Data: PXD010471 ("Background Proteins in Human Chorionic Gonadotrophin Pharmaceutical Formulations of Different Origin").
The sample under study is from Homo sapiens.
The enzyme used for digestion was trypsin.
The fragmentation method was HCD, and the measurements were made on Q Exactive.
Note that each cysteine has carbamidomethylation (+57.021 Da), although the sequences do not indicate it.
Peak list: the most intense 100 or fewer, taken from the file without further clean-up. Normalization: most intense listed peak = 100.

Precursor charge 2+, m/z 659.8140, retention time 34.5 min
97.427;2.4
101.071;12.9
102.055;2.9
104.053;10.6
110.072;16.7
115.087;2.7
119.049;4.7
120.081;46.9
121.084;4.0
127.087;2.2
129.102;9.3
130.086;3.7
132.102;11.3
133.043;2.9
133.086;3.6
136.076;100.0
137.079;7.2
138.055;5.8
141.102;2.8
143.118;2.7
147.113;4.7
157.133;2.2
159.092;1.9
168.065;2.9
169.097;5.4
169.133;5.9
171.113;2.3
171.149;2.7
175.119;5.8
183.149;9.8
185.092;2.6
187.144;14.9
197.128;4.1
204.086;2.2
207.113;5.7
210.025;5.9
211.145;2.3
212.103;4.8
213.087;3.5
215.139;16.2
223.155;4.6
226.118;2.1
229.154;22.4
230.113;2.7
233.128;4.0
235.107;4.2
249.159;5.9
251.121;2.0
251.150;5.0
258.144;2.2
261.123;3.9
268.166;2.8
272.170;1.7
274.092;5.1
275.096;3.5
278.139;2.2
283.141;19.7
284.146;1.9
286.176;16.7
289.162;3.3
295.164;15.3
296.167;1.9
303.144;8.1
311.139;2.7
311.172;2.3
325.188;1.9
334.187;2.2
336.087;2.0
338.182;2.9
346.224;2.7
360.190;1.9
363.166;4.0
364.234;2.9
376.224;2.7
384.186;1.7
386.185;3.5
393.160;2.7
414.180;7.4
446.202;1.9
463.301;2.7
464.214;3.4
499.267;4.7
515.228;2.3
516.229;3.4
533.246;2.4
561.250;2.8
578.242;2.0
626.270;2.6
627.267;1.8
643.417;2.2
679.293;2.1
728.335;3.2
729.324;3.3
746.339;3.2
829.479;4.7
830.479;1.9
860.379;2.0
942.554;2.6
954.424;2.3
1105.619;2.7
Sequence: YAQTPANMFYI (90%)
Elemental formula: C62H87N13O17S
Precursor error: +5.4 ppm
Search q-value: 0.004
Protein match: Non-secretory ribonuclease (RNASE2, P10153)
Organism: Homo sapiens
Stretches of unproven order: Y1-A2, P5-N7, M8-F9
Annotated peaks:
101.07: Q immonium
104.05: M immonium
120.08: F immonium
121.08: F immonium iso1
132.10: y(1)
136.08: Y immonium
137.08: Y immonium iso1
207.11: a(2)
235.11: b(2)
283.14: int. PAN
284.15: int. PAN iso1
295.16: y(2)
296.17: y(2) iso1
363.17: b(3)
384.19: int. TPAN
393.16: int. NMF
414.18: int. PANM
446.20: b(4)-H2O
464.21: b(4)
561.25: int. PANMF
728.34: b(7)-H2O
729.32: b(7)-NH3
746.34: b(7)